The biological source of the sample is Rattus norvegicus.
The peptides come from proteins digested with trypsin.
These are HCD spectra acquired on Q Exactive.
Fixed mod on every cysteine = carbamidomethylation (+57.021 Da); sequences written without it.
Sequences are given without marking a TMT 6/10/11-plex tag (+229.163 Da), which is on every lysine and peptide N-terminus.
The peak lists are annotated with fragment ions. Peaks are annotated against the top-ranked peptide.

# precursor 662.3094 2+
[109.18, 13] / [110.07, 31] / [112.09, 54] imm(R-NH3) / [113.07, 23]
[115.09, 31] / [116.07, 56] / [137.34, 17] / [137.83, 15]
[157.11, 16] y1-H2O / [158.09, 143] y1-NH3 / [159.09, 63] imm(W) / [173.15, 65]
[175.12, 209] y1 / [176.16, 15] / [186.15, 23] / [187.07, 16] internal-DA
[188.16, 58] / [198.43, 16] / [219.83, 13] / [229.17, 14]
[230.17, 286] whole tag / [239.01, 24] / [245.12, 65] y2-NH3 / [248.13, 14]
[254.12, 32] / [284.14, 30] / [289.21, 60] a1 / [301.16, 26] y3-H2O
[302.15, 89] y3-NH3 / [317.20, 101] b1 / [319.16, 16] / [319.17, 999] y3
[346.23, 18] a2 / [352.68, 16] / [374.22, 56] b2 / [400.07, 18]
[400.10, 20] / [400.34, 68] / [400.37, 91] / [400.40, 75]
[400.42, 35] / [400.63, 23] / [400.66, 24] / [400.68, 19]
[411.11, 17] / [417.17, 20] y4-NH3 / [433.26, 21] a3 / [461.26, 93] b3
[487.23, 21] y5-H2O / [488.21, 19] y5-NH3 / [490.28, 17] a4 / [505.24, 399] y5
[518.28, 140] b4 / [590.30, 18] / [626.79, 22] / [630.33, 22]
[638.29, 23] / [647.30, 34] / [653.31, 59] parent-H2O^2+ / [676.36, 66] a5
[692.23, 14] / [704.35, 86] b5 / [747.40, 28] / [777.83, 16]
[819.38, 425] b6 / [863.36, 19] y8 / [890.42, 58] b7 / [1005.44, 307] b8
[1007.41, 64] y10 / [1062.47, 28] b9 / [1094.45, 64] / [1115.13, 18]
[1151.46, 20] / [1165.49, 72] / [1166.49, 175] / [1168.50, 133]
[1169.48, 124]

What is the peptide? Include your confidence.
SGSGWDADGSR
Confidence in the match: very high

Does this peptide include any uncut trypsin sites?
None.

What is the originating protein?
Trinucleotide repeat containing adaptor 6C (Tnrc6c, D3ZRA6), residues 864 to 874 (shared; other genes: 1).